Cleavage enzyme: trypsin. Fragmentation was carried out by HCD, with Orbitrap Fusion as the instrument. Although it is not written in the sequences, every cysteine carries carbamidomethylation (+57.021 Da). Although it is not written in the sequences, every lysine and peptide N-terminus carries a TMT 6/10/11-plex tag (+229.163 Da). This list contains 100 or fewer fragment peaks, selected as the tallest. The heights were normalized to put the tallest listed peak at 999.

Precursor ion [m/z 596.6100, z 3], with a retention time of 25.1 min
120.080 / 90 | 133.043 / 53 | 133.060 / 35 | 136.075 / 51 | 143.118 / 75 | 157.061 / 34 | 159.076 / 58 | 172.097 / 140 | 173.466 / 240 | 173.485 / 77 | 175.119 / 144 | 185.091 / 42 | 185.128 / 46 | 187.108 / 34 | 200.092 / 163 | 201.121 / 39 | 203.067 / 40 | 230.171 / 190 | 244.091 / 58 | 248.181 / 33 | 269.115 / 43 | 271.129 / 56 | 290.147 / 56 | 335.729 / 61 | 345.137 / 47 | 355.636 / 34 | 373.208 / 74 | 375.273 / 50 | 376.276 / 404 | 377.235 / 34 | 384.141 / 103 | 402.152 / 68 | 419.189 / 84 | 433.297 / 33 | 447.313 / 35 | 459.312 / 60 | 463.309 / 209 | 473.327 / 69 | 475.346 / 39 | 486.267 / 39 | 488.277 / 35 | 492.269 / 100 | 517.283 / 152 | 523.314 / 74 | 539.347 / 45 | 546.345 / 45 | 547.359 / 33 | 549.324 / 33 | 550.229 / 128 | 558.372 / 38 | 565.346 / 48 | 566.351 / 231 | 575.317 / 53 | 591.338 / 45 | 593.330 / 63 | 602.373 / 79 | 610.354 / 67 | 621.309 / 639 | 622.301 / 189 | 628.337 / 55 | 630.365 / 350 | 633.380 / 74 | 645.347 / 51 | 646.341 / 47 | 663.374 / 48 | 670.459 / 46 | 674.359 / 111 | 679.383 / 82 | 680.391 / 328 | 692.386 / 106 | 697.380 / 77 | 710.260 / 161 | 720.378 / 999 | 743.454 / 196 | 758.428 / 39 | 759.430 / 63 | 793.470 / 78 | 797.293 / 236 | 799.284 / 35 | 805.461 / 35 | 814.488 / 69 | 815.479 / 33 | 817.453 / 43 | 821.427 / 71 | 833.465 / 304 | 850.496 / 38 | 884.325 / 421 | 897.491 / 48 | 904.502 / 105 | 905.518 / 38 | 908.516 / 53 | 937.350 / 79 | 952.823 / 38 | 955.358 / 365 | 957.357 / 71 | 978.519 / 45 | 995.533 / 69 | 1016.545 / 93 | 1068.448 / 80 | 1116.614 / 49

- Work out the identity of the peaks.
  F immonium 120.080; C(cam) immonium 133.043; y1 175.119; cleaved tag 230.171; y2 290.147; y5^2+ 355.636; b1 377.235; y3 419.189; b2 492.269; y4 550.229; b3 621.309; a4 692.386; y5 710.260; b4 720.378; y6 797.293; b5 833.465; y7 884.325; b6 904.502; y8-H2O 937.350; y8 955.358; y9 1068.448

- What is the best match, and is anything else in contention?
  FDEVLASSCMEDR (near certain, 99%)

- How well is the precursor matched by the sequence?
  The m/z calculates to 596.6096, so the error is +0.7 ppm.